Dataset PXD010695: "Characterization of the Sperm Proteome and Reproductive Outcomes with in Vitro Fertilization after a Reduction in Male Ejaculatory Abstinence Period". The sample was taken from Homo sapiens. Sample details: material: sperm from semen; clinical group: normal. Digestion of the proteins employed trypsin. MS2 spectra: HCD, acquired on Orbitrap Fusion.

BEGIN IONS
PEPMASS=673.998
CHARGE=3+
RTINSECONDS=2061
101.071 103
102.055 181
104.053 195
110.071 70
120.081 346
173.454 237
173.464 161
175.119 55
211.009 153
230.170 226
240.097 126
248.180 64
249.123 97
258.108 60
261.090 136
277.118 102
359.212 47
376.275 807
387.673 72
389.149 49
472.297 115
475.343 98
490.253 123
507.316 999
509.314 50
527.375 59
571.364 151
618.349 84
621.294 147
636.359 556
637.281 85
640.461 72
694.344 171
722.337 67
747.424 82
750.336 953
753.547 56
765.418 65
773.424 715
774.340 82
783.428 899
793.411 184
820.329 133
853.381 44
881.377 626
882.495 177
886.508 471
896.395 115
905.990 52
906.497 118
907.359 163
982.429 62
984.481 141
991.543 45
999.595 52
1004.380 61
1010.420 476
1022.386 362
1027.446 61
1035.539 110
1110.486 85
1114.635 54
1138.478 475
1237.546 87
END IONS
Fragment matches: 507.316 (y2+), 750.336 (b4+), 783.428 (y4+), 376.275 (y1+), 881.377 (b5+), 636.359 (y3+), 1010.420 (b6+), 1138.478 (b7+), 120.081 (F immonium), 230.170 (cleaved tag), 104.053 (M immonium), 102.055 (E immonium), 882.495 (y5+), 621.294 (b3+), 261.090 (internal EM), 240.097 (internal EQ-H2O), 490.253 (b2+), 101.071 (Q immonium), 277.118 (internal FE), 249.123 (internal FE-CO), 1237.546 (b8+), 1110.486 (a7+), 618.349 (y3-H2O+), 722.337 (a4+), 765.418 (y4-H2O+), 982.429 (a6+), 258.108 (internal EQ), 389.149 (internal MEQ), 853.381 (a5+)
Proposed peptide: [TMT6plex]-MEMEMEQVFEMK[TMT6plex]
ID confidence: 0.99
PTMs: a TMT 6/10/11-plex tag on the N-terminus and a TMT 6/10/11-plex tag on K12
Formula: C81[13C]8H144N16[15N]2O26S4
Intensity explained: 64%
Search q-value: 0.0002
Likely co-fragmented peptide: [TMT6plex]-GMFEVLEPLHAMMER, charge 3, m/z 673.67; its peaks: 175.119 (y1+), 637.281 (y5+), 694.344 (b4+), 774.340 (y6+), 793.411 (b5+), 906.497 (b6+), 984.481 (y8+), 1035.539 (b7+)